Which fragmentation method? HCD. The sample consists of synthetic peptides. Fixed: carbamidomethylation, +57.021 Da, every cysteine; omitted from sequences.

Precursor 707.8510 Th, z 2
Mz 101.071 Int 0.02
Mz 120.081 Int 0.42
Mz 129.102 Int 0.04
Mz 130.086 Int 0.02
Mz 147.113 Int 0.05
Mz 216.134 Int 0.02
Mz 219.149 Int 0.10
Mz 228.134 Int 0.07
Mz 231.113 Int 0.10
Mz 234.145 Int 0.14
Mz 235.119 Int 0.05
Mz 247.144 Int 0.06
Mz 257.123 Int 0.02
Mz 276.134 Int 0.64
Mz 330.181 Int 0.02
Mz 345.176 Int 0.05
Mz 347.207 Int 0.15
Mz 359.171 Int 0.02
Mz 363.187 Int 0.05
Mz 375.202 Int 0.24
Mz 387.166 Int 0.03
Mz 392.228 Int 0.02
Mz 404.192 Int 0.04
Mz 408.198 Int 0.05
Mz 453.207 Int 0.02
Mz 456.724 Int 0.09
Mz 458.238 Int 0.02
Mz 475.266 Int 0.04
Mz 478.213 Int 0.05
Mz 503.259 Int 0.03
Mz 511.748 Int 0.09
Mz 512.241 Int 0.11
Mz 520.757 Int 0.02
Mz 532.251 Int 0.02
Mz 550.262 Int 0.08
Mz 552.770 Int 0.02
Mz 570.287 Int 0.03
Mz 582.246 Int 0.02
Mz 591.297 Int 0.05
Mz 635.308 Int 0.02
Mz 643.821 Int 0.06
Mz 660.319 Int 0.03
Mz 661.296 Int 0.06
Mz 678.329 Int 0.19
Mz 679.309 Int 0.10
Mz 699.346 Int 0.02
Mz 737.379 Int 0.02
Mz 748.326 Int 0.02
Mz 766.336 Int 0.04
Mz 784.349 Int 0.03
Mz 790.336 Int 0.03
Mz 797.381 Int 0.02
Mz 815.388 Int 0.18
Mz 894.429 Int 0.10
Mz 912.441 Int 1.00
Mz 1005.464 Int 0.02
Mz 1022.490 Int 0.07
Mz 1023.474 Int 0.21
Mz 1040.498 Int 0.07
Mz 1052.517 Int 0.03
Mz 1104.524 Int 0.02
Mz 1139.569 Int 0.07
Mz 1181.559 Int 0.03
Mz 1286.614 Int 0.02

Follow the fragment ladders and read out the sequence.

Taking the precursor at m/z 707.8510 with its charge of 2+, we get a neutral mass of 1413.687 Da.

For the y series, read from the C-terminus and start from water plus a proton (19.018):
y1 147.113: +128.095 = K
y2 234.145: +87.032 = S
y3 363.187: +129.042 = E
y4 478.213: +115.026 = D
y5 591.297: +113.084 = L/I
y6 678.329: +87.032 = S
y7 815.388: +137.059 = H
y8 912.441: +97.053 = P
y9 1040.498: +128.057 = Q
y10 1139.569: +99.071 = V
The gap from the last y ion to the whole peptide (MH+) is 275.13, which corresponds to a gap that could be F + Q, or K + M(+15.99)

For the b series, read from the N-terminus and start from a proton (1.007):
b? 276.134: +275.127 = a gap that could be F + Q, or K + M(+15.99)
b? 375.202: +99.068 = V
b? 503.259: +128.057 = Q
b? 737.379: +234.120 = a gap that could be A + Y, or F + S, or H + P
b? 1052.517: +315.138 = a gap that could be E + W
b? 1181.559: +129.042 = E
Last b -> MH+ - H2O (whole peptide): 215.13 = a gap that could be K + S

Sequence with mass gaps: (275.127 Da)VQPHSLDESK. Read L as L or I.

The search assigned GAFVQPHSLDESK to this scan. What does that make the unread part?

Gap 275.127 -> GAF (275.127)
The peptide's calculated mass is 1413.689 Da.

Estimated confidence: confident
Fragment assignments:
ion	m/z
y8	912.441
b3	276.134
F immonium	120.081
b4	375.202
y9-NH3	1023.474
y6	678.329
y7	815.388
a4	347.207
y2	234.145
y9-NH3^2	512.241
y8-H2O	894.429
int. FV-CO	219.149
y8^2	456.724
y9-H2O^2	511.748
int. PHSLD	550.262
y10	1139.569
y9-H2O	1022.490
y9	1040.498
int. VQ	228.134
y11^2	643.821
int. FV	247.144
int. PH	235.119
y5	591.297
y1	147.113
y7^2	408.198
y4	478.213
y3	363.187
y3-H2O	345.176
y1-H2O	129.102
b8-NH3^2	404.192
a5	475.266
b11	1181.559
b5	503.259
y6-H2O	660.319
y10^2	570.287
b10	1052.517
y7-H2O	797.381
y1-NH3	130.086
y2-H2O	216.134
int. HSLD	453.207
y11-NH3^2	635.308
b7	737.379
y9^2	520.757
a2	101.071